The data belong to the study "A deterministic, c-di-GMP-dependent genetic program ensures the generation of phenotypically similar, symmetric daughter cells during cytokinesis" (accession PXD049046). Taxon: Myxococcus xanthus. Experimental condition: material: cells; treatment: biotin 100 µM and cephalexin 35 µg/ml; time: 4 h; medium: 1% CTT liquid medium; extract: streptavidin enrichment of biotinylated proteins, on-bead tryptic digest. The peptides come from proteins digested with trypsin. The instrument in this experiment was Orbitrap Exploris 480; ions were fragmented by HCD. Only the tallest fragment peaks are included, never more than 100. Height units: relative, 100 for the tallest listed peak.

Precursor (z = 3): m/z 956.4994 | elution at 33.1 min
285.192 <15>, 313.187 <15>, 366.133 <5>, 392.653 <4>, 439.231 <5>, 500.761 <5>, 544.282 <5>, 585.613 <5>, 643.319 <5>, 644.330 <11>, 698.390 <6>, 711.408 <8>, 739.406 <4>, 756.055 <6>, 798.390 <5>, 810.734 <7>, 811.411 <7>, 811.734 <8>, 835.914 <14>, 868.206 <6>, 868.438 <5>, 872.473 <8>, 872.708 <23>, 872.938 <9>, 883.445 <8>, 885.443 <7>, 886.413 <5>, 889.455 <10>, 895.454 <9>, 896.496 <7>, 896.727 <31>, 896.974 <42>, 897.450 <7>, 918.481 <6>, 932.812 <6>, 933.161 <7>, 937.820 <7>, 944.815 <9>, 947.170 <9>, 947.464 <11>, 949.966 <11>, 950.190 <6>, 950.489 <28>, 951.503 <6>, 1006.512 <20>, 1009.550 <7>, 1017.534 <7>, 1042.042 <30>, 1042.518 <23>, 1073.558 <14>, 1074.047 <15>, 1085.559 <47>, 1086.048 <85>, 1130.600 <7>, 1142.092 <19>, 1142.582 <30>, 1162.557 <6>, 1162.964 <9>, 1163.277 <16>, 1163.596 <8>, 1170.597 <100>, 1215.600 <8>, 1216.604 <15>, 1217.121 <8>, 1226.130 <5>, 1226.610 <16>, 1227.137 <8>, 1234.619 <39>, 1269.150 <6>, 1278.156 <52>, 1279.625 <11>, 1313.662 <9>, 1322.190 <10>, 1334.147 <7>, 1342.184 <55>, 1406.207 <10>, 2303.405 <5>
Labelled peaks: 500.761 y9²⁺; 544.282 y10²⁺ +S; 644.330 y12²⁺ +SL; 885.443 y14²⁺ +QK(+226.08); 949.966 y15²⁺ +E; 1006.512 y16²⁺ +L; 1042.042 y17²⁺ +A; 1085.559 y18²⁺ +S; 1142.092 y19²⁺ +L; 1170.597 y20²⁺ +G; 1234.619 y21²⁺ +Q; 1278.156 y22²⁺ +S; 1313.662 y23²⁺ +A; 1342.184 y24²⁺ +G; 932.812 y25³⁺ +L; 313.187 b4; 698.390 b8; 1226.130 y21-NH3²⁺; 1269.150 y22-H2O²⁺; 285.192 a4; 950.489 parent-H2O³⁺
Rank 1: ALGASQGLSALEQK(+226.08)SLSGLTGPDRER
Chance of being right: 0.90
Modified residues: biotinylation on K14
Chemical formula: C120H203N37O42S
Theoretical neutral mass: 2866.4607 Da
Precursor error: +5.5 ppm
Matched intensity: 44%
Cleavages seen: 15 of 25
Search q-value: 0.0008
From protein: Uncharacterized protein (BHS09_11790, A0A4Y6BMN2)
Species: Myxococcus xanthus
Measured neutral mass: 2866.476 Da
Residues whose order the peaks leave open: Q13-K14, S15-L16, G18-R26